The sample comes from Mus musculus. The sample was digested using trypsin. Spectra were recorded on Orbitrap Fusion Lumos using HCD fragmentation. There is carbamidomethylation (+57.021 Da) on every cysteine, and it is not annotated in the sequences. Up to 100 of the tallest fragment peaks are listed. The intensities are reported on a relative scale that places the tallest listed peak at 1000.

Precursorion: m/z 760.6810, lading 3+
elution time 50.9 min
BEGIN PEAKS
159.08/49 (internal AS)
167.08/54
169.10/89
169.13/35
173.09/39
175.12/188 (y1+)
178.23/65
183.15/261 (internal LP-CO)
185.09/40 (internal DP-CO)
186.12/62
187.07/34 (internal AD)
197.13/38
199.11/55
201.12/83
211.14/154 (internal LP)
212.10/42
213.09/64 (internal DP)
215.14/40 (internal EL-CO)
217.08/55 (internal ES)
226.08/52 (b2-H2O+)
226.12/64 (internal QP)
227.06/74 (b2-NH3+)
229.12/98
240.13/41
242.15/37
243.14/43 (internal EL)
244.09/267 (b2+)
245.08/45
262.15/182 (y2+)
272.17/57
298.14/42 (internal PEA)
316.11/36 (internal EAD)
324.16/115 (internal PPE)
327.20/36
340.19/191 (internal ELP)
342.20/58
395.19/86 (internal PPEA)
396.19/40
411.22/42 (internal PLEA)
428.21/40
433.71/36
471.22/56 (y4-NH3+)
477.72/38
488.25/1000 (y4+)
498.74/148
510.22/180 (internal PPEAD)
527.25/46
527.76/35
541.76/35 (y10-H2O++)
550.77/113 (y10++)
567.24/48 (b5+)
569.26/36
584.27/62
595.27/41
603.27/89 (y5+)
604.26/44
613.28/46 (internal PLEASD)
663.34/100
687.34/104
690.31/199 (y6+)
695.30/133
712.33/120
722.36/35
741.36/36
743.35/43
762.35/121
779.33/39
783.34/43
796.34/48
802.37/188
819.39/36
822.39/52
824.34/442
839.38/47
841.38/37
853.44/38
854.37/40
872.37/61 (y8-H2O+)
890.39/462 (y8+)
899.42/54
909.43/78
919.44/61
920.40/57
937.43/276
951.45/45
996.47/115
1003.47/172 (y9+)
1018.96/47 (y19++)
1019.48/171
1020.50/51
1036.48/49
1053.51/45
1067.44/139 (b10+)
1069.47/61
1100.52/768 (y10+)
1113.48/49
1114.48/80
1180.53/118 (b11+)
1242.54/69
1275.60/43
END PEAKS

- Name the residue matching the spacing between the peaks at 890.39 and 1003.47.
  The step is 113.08; leucine or isoleucine (L/I) has residue mass 113.08 and matches it.

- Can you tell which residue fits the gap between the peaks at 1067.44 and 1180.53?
  The distance between the peaks is 113.09, which fits the residue mass of leucine or isoleucine (L/I), 113.08.

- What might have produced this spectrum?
  DQPPEADGQELPLEASDPESR
How sure: 0.99